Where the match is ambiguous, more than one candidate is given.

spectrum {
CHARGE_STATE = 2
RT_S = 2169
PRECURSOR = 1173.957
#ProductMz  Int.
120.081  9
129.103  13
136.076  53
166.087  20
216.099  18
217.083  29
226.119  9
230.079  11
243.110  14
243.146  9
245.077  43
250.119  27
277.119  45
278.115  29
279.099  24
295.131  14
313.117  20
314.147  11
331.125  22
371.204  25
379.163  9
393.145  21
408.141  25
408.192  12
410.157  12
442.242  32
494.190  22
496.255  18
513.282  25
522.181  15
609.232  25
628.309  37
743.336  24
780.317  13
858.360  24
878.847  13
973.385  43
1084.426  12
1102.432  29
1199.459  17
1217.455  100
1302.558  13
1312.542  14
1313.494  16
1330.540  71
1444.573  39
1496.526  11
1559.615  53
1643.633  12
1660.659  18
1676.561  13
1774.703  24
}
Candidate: KNQAADDDDEDLNDTNYDEF
Confidence: near certain
Modifications: none; Intensity explained: 92%; Bonds covered: 18 of 19; From protein: Pre-mRNA-processing factor 6 (PRPF6, O94906); Protein positions: 62-81; Taxon: Homo sapiens; Stretches of unproven order: K1-N2
Identified fragments: {"120.081": "imm(F)", "136.076": "imm(Y)", "166.087": "y1", "216.099": "int TN", "217.083": "int DT", "226.119": "b2-NH3", "230.079": "int ND", "243.110": "int NQ", "243.146": "b2", "245.077": "int DE", "250.119": "int NY-CO", "277.119": "y2-H2O", "278.115": "int NY", "279.099": "int YD", "295.131": "y2", "313.117": "int NDT-H2O", "314.147": "int NQA", "331.125": "int NDT", "371.204": "b3", "379.163": "int TNY", "408.141": "int YDE", "410.157": "y3", "442.242": "b4", "494.190": "int DTNY", "496.255": "b5-NH3", "513.282": "b5", "522.181": "int NYDE", "609.232": "b11++", "628.309": "b6", "743.336": "b7", "780.317": "b14++", "858.360": "b8", "878.847": "b16-H2O++", "973.385": "b9", "1084.426": "b10-H2O", "1102.432": "b10", "1199.459": "b11-H2O", "1217.455": "b11", "1312.542": "b12-H2O", "1330.540": "b12", "1444.573": "b13", "1559.615": "b14", "1643.633": "b15-NH3", "1660.659": "b15", "1774.703": "b16"}

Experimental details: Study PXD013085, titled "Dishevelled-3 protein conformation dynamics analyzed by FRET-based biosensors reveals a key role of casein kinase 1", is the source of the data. The analysed material came from Homo sapiens. Sample details: strain: HEK293; material: immunoprecipitated FLAG-DVL3 gel band from cells; genotype: FLAG-DVL3 overexpression; extract: TiO2 phosphopeptide enrichment; method: nanoLC-MS/MS DDA HCD, 65 min gradient. Protein digestion was performed with trypsin. Tandem mass spectra were obtained by HCD.